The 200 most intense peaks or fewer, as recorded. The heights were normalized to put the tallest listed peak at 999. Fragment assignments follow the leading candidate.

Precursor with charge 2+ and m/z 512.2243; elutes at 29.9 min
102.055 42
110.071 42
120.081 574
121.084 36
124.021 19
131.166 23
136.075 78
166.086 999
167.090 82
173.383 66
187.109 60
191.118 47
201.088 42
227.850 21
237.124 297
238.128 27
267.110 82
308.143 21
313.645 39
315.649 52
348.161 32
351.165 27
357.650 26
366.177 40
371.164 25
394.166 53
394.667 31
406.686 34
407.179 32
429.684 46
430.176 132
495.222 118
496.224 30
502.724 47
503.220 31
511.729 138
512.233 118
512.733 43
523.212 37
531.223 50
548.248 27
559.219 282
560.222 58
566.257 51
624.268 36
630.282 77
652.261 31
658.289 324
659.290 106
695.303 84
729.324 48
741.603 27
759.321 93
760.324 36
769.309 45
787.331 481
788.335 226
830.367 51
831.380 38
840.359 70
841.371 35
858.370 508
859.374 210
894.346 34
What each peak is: y1 +F = 166.086 | y2 +A = 237.124 | y6^2 = 366.177 | b3 +YEH = 430.176 | b4 +E = 559.219 | b5 +V = 658.289 | b6 +E = 787.331 | b6^2 = 394.166 | b7 +A = 858.370 | b7^2 = 429.684 | y3-H2O = 348.161 | b6-H2O = 769.309 | b7-H2O = 840.359 | a4 = 531.223 | p-H2O^2 = 503.220 | int EA = 201.088 | int EH = 267.110 | int EHEV = 495.222 | imm(E) = 102.055 | imm(H) = 110.071 | imm(F) = 120.081 | imm(Y) = 136.075 | imm(F) iso1 = 121.084 | y1 iso1 = 167.090 | y2 iso1 = 238.128 | b6^2 iso1 = 394.667 | int EHEV iso1 = 496.224 | b4 iso1 = 560.222 | b5 iso1 = 659.290 | b6 iso1 = 788.335 | b7 iso1 = 859.374
Candidates:
1) YEHEVEAF (prob. 99%)
Chemical formula: C47H62N10O16
Calculated mass: 1022.4345 Da
Explained intensity: 77%
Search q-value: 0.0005
Organism: Ferrimicrobium acidiphilum

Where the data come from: Sampled organism(s): Ferrimicrobium acidiphilum DSM 19497. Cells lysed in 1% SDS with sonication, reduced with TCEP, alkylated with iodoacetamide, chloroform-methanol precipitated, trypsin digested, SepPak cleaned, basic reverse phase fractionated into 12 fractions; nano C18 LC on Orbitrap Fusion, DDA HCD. Sample details: strain: DSM 19497; material: cells. The protein sample was treated with trypsin for digestion. For these measurements the instrument was Orbitrap Fusion and fragmentation was done by HCD.